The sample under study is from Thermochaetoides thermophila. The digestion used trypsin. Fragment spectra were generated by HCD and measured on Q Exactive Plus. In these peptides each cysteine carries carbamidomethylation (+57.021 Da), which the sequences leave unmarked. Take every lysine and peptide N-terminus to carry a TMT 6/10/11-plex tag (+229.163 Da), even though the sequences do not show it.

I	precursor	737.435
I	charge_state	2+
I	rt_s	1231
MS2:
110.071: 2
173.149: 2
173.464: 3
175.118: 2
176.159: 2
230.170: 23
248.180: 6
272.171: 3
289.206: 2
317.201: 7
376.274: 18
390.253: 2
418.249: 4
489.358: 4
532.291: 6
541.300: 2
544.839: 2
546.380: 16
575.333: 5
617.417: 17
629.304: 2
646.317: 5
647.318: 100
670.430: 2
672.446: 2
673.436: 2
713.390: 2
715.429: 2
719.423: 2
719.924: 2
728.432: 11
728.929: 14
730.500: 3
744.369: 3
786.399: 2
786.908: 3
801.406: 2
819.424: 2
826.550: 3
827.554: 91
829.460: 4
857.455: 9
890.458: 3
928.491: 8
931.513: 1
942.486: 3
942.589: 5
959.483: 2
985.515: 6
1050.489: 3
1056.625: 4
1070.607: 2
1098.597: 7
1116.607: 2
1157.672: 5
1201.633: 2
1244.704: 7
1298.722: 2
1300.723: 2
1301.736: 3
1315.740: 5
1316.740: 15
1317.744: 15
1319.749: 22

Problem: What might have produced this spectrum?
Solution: STNDPIAGLK
How sure: confident
Alternative assignments: none found

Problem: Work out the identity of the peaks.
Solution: y1 376.27, y2 489.36, y3 546.38, y4 617.42, y5 730.50, y6 827.55, y8 1056.63, y9 1157.67, b1 317.20, b2 418.25, b3 532.29, b4 647.32, b5 744.37, b6 857.46, b7 928.49, b8 985.52, b9 1098.60, b4-H2O 629.30, a1 289.21, a2 390.25, a6 829.46, a9 1070.61, p-H2O++ 728.43, p-NH3++ 728.93, whole tag 230.17

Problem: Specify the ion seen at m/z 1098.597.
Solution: The ion observed at m/z 1098.597 is b9. It represents the first 9 residues (STNDPIAGL), charge 1+.

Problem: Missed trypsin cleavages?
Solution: Zero missed sites.

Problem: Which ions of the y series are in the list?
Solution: y1, y2, y3, y4, y5, y6, y8 and y9.

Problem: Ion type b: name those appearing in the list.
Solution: b1, b2, b3, b4, b5, b6, b7, b8 and b9.